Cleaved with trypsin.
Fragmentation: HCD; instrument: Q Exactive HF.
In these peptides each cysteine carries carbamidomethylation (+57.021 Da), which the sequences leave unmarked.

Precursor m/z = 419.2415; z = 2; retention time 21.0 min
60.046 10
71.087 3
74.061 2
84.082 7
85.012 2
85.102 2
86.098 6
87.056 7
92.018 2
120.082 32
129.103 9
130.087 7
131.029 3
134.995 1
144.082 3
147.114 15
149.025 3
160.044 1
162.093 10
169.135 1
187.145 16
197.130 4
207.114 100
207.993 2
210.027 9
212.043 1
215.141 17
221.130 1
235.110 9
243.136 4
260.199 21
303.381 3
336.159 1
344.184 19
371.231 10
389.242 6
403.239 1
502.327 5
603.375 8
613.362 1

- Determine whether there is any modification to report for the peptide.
  No, nothing to report.

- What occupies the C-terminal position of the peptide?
  Lysine, K.

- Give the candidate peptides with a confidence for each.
  SFTIEIK
Reliability: 0.99
Close rivals: none close

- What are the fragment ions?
  y1 147.11
y2 260.20
y3 389.24
y4 502.33
y5 603.38
b2 235.11
b3 336.16
y1-H2O 129.10
y1-NH3 130.09
y3-H2O 371.23
a1 60.05
a2 207.11
TI-CO internal 187.15
TI-H2O internal 197.13
TI internal 215.14
IE internal 243.14
TIE internal 344.18
immonium T 74.06
immonium K-NH3 84.08
immonium L/I 86.10
immonium F 120.08

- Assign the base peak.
  Peak at m/z 207.114, assigned a2: the first 2 residues (SF), charge 1+, minus CO.

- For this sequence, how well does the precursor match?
  Calc. m/z 419.2395, error +4.9 ppm.

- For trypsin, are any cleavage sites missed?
  No site was missed.